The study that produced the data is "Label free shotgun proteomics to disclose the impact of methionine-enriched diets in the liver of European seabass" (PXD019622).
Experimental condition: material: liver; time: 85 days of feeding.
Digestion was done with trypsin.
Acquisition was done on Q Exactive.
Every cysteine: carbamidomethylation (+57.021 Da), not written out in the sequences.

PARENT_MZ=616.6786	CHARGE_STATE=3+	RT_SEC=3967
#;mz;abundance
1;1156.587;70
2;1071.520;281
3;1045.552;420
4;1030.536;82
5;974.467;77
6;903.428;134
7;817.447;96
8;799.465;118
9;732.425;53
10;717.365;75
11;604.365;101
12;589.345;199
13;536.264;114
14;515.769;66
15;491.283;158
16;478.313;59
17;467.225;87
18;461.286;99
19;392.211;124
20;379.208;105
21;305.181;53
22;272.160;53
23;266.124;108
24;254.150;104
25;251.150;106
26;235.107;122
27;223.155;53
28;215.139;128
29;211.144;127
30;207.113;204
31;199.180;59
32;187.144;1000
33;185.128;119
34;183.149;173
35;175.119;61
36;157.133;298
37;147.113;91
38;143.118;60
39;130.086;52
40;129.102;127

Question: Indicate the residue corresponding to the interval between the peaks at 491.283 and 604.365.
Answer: Measured gap 113.082 versus residue mass 113.084: a match to leucine or isoleucine (L/I).

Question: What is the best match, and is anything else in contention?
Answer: TLPILHQPSEQIVSSAK
Conf.: 0.99
Next best: none

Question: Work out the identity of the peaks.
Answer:
129.102,y1-18
130.086,y1-17
147.113,y1
183.149,int(LP-28)
187.144,a2
211.144,int(LP)
215.139,b2
223.155,int(LH-28)
251.150,int(LH)
266.124,int(HQ)
305.181,y3
379.208,int(LHQ)
392.211,y4
461.286,int(PILH)
491.283,y5
589.345,int(PILHQ)
604.365,y6
732.425,y7
817.447,y15^2+
1045.552,y10
1156.587,y11-17
Looks chimeric with: AISFVGSNPAGEHIYER/3 at m/z 616.31, with y1 175.119, b2 185.128, b3 272.160, y3 467.225, y5 717.365, y7 903.428, y8 974.467, y9 1071.520